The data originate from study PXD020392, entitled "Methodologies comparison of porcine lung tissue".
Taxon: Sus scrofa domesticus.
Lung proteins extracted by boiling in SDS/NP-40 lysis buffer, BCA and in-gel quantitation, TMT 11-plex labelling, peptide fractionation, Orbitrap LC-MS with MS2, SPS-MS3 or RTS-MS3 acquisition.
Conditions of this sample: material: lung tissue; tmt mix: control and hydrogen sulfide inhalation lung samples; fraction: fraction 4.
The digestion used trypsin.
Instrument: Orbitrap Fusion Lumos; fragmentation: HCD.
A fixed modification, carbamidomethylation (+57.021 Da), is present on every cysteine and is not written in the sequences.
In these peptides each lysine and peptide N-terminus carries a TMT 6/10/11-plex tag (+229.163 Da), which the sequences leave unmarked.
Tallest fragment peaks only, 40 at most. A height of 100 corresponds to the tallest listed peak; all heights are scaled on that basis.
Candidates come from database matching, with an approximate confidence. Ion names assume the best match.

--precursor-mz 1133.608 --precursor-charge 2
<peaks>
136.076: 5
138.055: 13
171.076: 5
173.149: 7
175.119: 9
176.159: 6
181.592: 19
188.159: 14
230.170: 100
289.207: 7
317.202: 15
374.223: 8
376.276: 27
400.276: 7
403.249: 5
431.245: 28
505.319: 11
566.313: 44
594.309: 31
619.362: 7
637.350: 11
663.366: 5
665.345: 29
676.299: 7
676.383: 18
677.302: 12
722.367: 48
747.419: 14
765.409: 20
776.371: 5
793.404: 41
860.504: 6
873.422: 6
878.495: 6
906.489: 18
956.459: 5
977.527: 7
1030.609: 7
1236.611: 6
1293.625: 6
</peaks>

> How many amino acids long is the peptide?
20 amino acid residues.

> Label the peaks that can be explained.
376.276 -> y(1) +K; 505.319 -> y(2) +E; 619.362 -> y(3) +N; 676.383 -> y(4) +G; 747.419 -> y(5) +A; 860.504 -> y(6) +L; 1030.609 -> y(8) +GL; 317.202 -> b(1) +S; 374.223 -> b(2) +G; 431.245 -> b(3) +G; 594.309 -> b(4) +Y; 665.345 -> b(5) +A; 722.367 -> b(6) +G; 793.404 -> b(7) +A; 906.489 -> b(8) +L; 977.527 -> b(9) +A; 1236.611 -> b(12) +GSD; 1293.625 -> b(13) +G; 289.207 -> a(1); 403.249 -> a(3); 566.313 -> a(4); 637.350 -> a(5); 765.409 -> a(7); 878.495 -> a(8); 136.076 -> Imm-Y; 230.170 -> tag ion

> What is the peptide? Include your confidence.
- SGGYAGALAGSDGLLAGNEK [99%]

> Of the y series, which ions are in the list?
y1, y2, y3, y4, y5, y6 and y8.

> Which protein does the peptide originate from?
Keratin, type I cytoskeletal 19 (A0A480NN13), residues 70 to 89; the same sequence is also encoded elsewhere (other genes: 3).

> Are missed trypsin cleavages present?
No missed cleavages.